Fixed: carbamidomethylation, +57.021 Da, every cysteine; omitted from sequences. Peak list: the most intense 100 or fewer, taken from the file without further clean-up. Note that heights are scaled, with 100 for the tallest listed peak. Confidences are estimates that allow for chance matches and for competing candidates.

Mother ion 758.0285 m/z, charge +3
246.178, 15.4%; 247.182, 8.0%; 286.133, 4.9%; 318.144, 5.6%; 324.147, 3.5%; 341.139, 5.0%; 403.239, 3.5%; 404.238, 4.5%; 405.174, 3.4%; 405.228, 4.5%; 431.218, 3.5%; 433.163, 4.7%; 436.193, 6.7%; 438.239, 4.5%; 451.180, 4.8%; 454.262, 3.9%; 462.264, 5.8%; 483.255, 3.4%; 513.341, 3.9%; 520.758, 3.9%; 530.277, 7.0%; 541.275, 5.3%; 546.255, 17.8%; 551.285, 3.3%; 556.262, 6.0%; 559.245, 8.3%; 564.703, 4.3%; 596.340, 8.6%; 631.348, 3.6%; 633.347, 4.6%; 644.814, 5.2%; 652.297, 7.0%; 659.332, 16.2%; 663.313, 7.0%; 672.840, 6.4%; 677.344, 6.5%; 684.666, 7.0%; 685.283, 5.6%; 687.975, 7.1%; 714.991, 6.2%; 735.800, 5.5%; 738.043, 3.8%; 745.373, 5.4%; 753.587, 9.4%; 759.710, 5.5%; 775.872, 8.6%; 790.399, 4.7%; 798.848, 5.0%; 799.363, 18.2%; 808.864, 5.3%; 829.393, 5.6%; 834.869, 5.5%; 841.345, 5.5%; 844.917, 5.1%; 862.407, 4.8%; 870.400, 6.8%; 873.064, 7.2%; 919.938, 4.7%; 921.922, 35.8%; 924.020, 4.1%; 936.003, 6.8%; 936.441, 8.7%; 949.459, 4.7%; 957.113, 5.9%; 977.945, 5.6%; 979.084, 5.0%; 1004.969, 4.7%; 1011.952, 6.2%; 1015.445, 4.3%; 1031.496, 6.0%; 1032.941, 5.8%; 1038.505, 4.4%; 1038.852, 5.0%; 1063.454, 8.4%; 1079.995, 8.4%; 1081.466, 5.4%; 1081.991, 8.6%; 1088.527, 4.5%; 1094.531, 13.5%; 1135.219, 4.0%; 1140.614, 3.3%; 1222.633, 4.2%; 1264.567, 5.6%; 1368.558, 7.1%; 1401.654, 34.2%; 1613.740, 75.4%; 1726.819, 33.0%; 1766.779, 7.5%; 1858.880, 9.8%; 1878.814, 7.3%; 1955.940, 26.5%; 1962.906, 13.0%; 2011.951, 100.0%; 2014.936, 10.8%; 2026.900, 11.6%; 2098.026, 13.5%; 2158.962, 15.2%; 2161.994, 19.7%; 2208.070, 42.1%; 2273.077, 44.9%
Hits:
  IM(+15.99)GLDLPDGGHLTHGYMSDVK: fairly high
PTMs: oxidation on M2 | Elemental formula: C98H154N26O32S2 | Explained intensity: 38% | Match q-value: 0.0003
Fragment ions: y2 246.18, b3 318.14, y4-NH3 431.22, b5 546.26, a6 631.35, b6 659.33, y15-NH3^2+ 798.85, y7 799.36, y8 936.44, y20^2+ 1080.00, y13 1401.65, y15 1613.74, y16 1726.82, b19-CH4SO 1962.91, y19 2011.95, b19 2026.90, y20 2158.96

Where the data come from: Sample from Mus musculus. Conditions of this sample: material: sperm from caudal epididymis; time: 8 weeks old; multiplexed genotypes: Tmem232 knockout and wild type. Protein digestion was performed with trypsin. The data come from timsTOF Pro. Fragments with a clear isotope pattern were recalculated as singly charged ions.